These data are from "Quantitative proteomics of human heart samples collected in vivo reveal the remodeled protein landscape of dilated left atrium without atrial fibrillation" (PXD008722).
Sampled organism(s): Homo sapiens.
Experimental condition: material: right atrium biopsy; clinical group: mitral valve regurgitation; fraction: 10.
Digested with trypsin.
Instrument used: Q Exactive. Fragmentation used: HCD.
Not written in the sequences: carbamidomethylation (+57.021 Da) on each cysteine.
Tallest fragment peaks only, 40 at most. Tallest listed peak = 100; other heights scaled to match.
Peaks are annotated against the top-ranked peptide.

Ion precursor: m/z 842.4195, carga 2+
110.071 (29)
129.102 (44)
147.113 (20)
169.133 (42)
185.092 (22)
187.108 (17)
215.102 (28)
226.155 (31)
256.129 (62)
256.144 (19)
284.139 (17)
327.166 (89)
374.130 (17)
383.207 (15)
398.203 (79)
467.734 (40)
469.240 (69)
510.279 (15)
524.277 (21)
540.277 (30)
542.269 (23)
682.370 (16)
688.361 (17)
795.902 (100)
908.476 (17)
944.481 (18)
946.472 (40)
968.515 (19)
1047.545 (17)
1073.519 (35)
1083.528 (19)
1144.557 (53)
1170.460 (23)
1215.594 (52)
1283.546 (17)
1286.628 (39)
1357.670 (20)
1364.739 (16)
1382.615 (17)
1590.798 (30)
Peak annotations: 147.11 y1, 688.36 y7, 944.48 y9, 1073.52 y10, 1144.56 y11, 1215.59 y12, 1286.63 y13, 1357.67 y14, 185.09 b2, 256.13 b3, 327.17 b4, 398.20 b5, 469.24 b6, 540.28 b7, 129.10 y1-H2O
Best hit: (+42.01)-AAAAAAAAEQQSSNGPVK
Confidence in the match: 0.99
Theoretical neutral mass: 1682.8224 Da | Precursor error: +1.2 ppm | Backbone bonds with an ion: 10 of 17 | Source protein: Beta-sarcoglycan (SGCB, Q16585) | Residues: 2-19 | Protein's organism: Homo sapiens | Stretches of unproven order: A1-A2, S12-V17